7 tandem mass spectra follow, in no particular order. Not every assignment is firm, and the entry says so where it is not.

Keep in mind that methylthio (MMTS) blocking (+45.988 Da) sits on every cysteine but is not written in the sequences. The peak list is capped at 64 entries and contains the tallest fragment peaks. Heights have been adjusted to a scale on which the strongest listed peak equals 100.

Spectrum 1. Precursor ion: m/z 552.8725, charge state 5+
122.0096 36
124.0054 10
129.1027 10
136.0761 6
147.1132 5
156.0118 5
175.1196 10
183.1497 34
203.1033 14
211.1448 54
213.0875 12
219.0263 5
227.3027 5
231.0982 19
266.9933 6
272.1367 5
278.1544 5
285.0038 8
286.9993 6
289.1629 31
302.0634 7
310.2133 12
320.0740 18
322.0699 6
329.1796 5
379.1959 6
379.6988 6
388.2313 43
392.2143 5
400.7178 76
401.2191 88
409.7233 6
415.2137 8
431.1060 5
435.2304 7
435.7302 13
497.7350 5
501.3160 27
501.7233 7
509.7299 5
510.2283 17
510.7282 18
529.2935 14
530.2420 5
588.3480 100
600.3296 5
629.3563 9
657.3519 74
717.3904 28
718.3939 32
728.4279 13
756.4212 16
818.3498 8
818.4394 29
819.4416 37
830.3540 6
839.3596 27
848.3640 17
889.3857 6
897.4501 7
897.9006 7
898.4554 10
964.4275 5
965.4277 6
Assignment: none found

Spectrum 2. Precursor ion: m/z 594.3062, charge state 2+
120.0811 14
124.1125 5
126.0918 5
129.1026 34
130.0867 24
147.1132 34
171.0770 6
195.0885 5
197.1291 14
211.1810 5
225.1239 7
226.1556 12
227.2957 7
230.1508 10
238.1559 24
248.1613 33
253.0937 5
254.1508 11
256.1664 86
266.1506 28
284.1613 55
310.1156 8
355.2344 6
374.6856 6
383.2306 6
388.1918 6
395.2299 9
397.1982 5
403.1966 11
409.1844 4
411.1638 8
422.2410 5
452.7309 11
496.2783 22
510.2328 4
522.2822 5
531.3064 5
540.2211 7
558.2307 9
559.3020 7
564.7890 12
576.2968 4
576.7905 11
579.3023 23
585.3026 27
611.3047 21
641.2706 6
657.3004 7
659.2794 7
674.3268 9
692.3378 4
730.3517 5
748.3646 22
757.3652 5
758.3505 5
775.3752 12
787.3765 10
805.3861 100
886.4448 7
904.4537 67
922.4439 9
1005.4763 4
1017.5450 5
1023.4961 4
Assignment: ST[Dehydrated]LVGHDTFTK
How sure: 0.55
Not ruled out: S[Dehydrated]TLVGHDTFTK - 0.35
Too few site-determining ions to place the modification firmly.
Taxon: Streptomyces avidinii
Fragment matches for the first candidate: {"F immonium": 120.0811, "y1-H2O": 129.1026, "y1-NH3": 130.0867, "y1": 147.1132, "b2": 171.0770, "internal-GH": 195.0885, "internal-T[Dehydrated]L": 197.1291, "y2-H2O": 230.1508, "y2": 248.1613, "internal-HD": 253.0937, "a3": 256.1664, "b3-H2O": 266.1506, "b3": 284.1613, "internal-GHD": 310.1156, "a4": 355.2344, "y6++": 374.6856, "b4": 383.2306, "b8-H2O++": 388.1918, "y3": 395.2299, "b8++": 397.1982, "y7++": 403.1966, "internal-VGHD": 409.1844, "internal-GHDT": 411.1638, "b5-H2O": 422.2410, "y8++": 452.7309, "y4": 496.2783, "b6-H2O": 559.3020, "prec-H2O++": 585.3026, "y5": 611.3047, "b7-H2O": 674.3268, "b7": 692.3378, "y6-H2O": 730.3517, "y6": 748.3646, "b8-H2O": 775.3752, "y7-H2O": 787.3765, "y7": 805.3861, "y8-H2O": 886.4448, "y8": 904.4537, "b9-H2O": 922.4439, "y9": 1017.5450, "b10-H2O": 1023.4961}

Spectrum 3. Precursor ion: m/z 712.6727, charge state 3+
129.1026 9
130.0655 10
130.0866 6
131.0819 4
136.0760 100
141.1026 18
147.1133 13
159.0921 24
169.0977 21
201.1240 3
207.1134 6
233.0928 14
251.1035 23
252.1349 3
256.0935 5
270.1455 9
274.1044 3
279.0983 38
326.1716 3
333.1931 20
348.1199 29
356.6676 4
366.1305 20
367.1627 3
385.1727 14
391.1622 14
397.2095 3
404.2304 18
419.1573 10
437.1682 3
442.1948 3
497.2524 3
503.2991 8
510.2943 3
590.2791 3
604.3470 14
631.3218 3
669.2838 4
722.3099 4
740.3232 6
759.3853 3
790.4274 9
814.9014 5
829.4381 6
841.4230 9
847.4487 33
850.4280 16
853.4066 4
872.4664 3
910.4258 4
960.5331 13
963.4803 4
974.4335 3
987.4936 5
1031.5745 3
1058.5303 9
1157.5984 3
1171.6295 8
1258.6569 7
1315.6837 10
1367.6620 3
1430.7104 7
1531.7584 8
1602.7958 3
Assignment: YDSAPATDGSGT[Dehydrated]ALGWTVAWK
How sure: 0.75
Not ruled out: YDSAPATDGS[Dehydrated]GTALGWTVAWK - 0.10; something unlisted - 0.15
Too few site-determining ions to place the modification firmly.
Taxon: Streptomyces avidinii
Fragment matches for the first candidate: {"y1-H2O": 129.1026, "y1-NH3": 130.0866, "Y immonium": 136.0760, "internal-AP-CO": 141.1026, "y1": 147.1133, "W immonium": 159.0921, "internal-AP": 169.0977, "internal-TV": 201.1240, "a2": 251.1035, "internal-PAT-H2O": 252.1349, "internal-DSA-H2O": 256.0935, "internal-PAT": 270.1455, "internal-DSA": 274.1044, "b2": 279.0983, "y2": 333.1931, "b3-H2O": 348.1199, "b3": 366.1305, "internal-PATD": 385.1727, "y3": 404.2304, "b4-H2O": 419.1573, "b4": 437.1682, "internal-PATDG": 442.1948, "y4": 503.2991, "y5": 604.3470, "y6": 790.4274, "y7-H2O": 829.4381, "y17-H2O++": 841.4230, "y7": 847.4487, "y17++": 850.4280, "y8": 960.5331, "y9": 1031.5745, "y11": 1171.6295, "y12": 1258.6569, "y13": 1315.6837, "y14": 1430.7104, "y15": 1531.7584, "y16": 1602.7958}

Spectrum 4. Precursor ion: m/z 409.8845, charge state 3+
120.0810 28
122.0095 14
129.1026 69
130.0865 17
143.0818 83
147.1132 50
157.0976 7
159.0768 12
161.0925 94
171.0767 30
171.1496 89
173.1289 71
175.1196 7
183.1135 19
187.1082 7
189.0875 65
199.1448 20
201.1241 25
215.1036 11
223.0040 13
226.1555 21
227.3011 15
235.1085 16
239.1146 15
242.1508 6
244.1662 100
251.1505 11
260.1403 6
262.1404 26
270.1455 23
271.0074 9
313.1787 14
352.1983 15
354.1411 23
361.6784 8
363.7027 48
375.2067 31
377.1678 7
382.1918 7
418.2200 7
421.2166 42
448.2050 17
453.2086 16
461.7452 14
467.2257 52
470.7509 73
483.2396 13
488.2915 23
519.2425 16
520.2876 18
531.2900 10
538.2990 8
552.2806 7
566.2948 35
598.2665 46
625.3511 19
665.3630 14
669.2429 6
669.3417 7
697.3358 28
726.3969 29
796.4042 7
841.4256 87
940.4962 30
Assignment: STVVN[Deamidated]THLMPK
How sure: 0.99
Calculated mass: 1226.6329 Da | Precursor error: -1.0 ppm | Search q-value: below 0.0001
Fragment matches: {"y1-H2O": 129.1026, "y1-NH3": 130.0865, "y1": 147.1132, "a2": 161.0925, "b2-H2O": 171.0767, "internal-VV-CO": 171.1496, "internal-TV-CO": 173.1289, "internal-TV-H2O": 183.1135, "internal-VN[Deamidated]-CO": 187.1082, "b2": 189.0875, "internal-VV": 199.1448, "internal-TV": 201.1241, "internal-VN[Deamidated]": 215.1036, "y2-H2O": 226.1555, "internal-TH": 239.1146, "y2": 244.1662, "internal-HL": 251.1505, "b3-H2O": 270.1455, "y5++": 313.1787, "internal-THL": 352.1983, "internal-N[Deamidated]TH": 354.1411, "b7-H2O++": 361.6784, "y6++": 363.7027, "y3": 375.2067, "internal-HLM": 382.1918, "b8-H2O++": 418.2200, "y7++": 421.2166, "internal-VN[Deamidated]TH": 453.2086, "y8-H2O++": 461.7452, "internal-N[Deamidated]THL": 467.2257, "y8++": 470.7509, "internal-THLM": 483.2396, "y4": 488.2915, "y9++": 520.2876, "y5": 625.3511, "y6": 726.3969, "y7": 841.4256, "y8": 940.4962}

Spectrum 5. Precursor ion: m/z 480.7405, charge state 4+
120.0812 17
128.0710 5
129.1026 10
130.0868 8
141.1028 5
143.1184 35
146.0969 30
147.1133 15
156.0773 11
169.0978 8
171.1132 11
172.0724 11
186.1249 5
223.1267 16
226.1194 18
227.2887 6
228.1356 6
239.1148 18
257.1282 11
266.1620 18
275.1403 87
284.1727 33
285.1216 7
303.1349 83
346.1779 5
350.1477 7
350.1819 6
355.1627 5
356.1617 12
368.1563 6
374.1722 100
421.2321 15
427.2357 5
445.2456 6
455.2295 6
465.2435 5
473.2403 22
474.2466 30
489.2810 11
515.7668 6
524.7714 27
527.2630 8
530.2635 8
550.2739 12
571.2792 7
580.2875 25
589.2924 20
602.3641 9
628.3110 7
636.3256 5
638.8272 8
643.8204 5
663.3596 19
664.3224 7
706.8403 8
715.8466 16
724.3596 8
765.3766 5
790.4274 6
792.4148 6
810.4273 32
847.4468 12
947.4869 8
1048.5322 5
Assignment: [Delta:H(2)C(2)]-EFAVGNVETHFIEHHK
How sure: 0.85
Not ruled out: something unlisted - 0.15
Calculated mass: 1918.9326 Da | Precursor error: +0.2 ppm | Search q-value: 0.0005
Fragment matches: {"F immonium": 120.0812, "a1": 128.0710, "y1-H2O": 129.1026, "y1-NH3": 130.0868, "internal-AV-CO": 143.1184, "y1": 147.1133, "internal-AV": 171.1132, "internal-GN": 172.0724, "internal-AVG": 228.1356, "internal-TH": 239.1148, "y2-H2O": 266.1620, "a2": 275.1403, "y2": 284.1727, "b2-H2O": 285.1216, "b2": 303.1349, "a3": 346.1779, "internal-ETH-H2O": 350.1477, "y8+++": 350.1819, "b3-H2O": 356.1617, "internal-ETH": 368.1563, "b3": 374.1722, "y3": 421.2321, "a4": 445.2456, "b4-H2O": 455.2295, "y7-H2O++": 465.2435, "b4": 473.2403, "y7++": 474.2466, "y8-H2O++": 515.7668, "y8++": 524.7714, "internal-HFIE": 527.2630, "b5": 530.2635, "y4": 550.2739, "y9-H2O++": 580.2875, "y9++": 589.2924, "y10++": 638.8272, "y5": 663.3596, "y12-NH3++": 715.8466, "y12++": 724.3596, "y13-NH3++": 765.3766, "y6-H2O": 792.4148, "y6": 810.4273, "y7": 947.4869, "y8": 1048.5322}

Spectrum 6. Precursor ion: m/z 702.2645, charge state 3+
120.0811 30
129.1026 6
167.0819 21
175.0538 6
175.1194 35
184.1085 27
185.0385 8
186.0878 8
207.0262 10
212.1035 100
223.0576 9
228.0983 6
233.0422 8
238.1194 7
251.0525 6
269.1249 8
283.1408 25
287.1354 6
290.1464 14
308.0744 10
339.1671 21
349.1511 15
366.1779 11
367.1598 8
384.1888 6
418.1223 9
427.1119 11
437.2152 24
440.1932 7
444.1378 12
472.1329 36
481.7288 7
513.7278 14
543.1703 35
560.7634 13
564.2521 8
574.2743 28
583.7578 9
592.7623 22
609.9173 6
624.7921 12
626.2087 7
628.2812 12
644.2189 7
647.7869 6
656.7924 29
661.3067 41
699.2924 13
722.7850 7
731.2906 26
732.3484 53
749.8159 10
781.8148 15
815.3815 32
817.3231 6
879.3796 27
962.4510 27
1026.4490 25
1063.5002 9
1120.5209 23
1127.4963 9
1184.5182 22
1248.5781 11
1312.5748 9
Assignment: [Glu->pyro-Glu]-ECPNATCGAGTFM[Oxidation]ASHFDR
How sure: 0.75
Not ruled out: something unlisted - 0.25
Fragment matches: {"F immonium": 120.0811, "y1": 175.1194, "internal-PN-CO": 184.1085, "internal-NA": 186.0878, "internal-CG": 207.0262, "internal-PN": 212.1035, "internal-TC-CO": 223.0576, "a2": 233.0422, "internal-TC": 251.0525, "internal-NAT-H2O": 269.1249, "internal-PNA": 283.1408, "internal-NAT": 287.1354, "y2": 290.1464, "internal-TCG": 308.0744, "internal-PNAT": 384.1888, "y3": 437.2152, "y7++": 440.1932, "a4": 444.1378, "b4": 472.1329, "y8-CH4SO++": 481.7288, "y8++": 513.7278, "b5": 543.1703, "y10-CH4SO++": 560.7634, "y9++": 564.2521, "y4": 574.2743, "y10-H2O++": 583.7578, "y10++": 592.7623, "y12-CH4SO++": 624.7921, "b6-H2O": 626.2087, "y11++": 628.2812, "b6": 644.2189, "y12-H2O++": 647.7869, "y12++": 656.7924, "y5": 661.3067, "y13-CH4SO++": 699.2924, "y13++": 731.2906, "y6": 732.3484, "y14-CH4SO++": 749.8159, "y14++": 781.8148, "y7-CH4SO": 815.3815, "y7": 879.3796, "y8-CH4SO": 962.4510, "y8": 1026.4490, "y9-CH4SO": 1063.5002, "y10-CH4SO": 1120.5209, "y9": 1127.4963, "y10": 1184.5182, "y12-CH4SO": 1248.5781, "y12": 1312.5748}

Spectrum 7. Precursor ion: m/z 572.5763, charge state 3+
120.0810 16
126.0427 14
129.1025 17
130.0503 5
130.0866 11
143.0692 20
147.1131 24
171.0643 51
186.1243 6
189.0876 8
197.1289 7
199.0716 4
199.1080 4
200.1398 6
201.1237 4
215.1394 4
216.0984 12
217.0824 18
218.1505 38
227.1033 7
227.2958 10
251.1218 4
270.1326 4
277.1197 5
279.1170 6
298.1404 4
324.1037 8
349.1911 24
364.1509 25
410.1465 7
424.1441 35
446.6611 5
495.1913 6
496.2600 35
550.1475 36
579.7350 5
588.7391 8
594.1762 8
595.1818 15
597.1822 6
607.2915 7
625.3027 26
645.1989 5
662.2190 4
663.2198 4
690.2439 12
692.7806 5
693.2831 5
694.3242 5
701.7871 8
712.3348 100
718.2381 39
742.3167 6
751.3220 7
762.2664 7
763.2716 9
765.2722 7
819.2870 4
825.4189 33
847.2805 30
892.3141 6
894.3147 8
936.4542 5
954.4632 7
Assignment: TNVPEPAELSEFMAK + an iron(III) ion in place of three protons (+52.911 Da) (site open)
How sure: 0.90
Fragment matches: {"F immonium": 120.0810, "y1-H2O": 129.1025, "y1-NH3": 130.0866, "y1": 147.1131, "internal-SE-CO": 189.0876, "internal-VP": 197.1289, "b2-NH3": 199.0716, "y2-H2O": 200.1398, "y2-NH3": 201.1237, "b2": 216.0984, "internal-SE": 217.0824, "y2": 218.1505, "internal-FM-CO": 251.1218, "internal-EF": 277.1197, "internal-FM": 279.1170, "b3-NH3": 298.1404, "y3": 349.1911, "internal-SEF": 364.1509, "internal-SEFM": 495.1913, "y4": 496.2600, "b5": 594.1762, "y5-H2O": 607.2915, "y5": 625.3027, "y6-H2O": 694.3242, "y6": 712.3348, "b7": 762.2664, "y7": 825.4189, "y8-H2O": 936.4542, "y8": 954.4632}

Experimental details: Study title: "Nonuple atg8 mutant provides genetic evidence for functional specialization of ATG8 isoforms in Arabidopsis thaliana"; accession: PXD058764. The sample was obtained from Arabidopsis thaliana. Sample conditions: strain: Col-0; material: seedlings, 7-day-old; extract: streptavidin pull-down of biotinylated proteins, on-bead trypsin digest. For digestion, trypsin was used. Acquisition details: instrument Orbitrap Exploris 480, fragmentation HCD.